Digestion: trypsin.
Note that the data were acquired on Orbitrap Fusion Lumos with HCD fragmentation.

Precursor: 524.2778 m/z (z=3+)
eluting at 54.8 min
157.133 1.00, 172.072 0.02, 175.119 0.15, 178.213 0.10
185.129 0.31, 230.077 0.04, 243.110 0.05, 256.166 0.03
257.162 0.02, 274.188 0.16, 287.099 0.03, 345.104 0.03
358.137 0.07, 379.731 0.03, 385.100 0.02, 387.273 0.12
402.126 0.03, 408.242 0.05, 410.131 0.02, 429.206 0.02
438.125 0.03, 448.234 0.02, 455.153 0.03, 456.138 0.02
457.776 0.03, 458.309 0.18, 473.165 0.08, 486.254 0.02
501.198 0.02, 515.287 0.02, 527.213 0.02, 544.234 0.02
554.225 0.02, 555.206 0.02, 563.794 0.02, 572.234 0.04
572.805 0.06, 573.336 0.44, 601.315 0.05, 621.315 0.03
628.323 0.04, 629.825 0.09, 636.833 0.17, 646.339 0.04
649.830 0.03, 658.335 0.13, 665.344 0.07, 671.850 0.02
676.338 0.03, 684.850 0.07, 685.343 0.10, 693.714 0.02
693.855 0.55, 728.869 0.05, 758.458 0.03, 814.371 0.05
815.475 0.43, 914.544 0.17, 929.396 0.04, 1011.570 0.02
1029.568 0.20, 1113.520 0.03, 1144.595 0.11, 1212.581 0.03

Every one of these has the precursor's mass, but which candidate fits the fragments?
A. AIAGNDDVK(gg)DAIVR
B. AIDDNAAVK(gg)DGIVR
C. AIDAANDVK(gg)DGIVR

AIAGNDDVK(gg)DAIVR, listed as A. Matching b and y ions: 19 for A, 5 for B and 5 for C.

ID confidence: 0.99
Labelled peaks: 175.119 = y1; 274.188 = y2; 387.273 = y3; 458.309 = y4; 573.336 = y5; 815.475 = y6; 408.242 = y6 2+; 914.544 = y7; 457.776 = y7 2+; 1029.568 = y8; 515.287 = y8 2+; 1144.595 = y9; 572.805 = y9 2+; 629.825 = y10 2+; 658.335 = y11 2+; 693.855 = y12 2+; 185.129 = b2; 256.166 = b3; 1113.520 = b10; 257.162 = y2-NH3; 1011.570 = y8-H2O; 563.794 = y9-H2O 2+; 621.315 = y10-NH3 2+; 684.850 = y12-H2O 2+; 685.343 = y12-NH3 2+; 157.133 = a2; 172.072 = internal GN; 230.077 = internal ND; 243.110 = internal AGN; 287.099 = internal GND; 345.104 = internal NDD; 358.137 = internal AGND; 402.126 = internal GNDD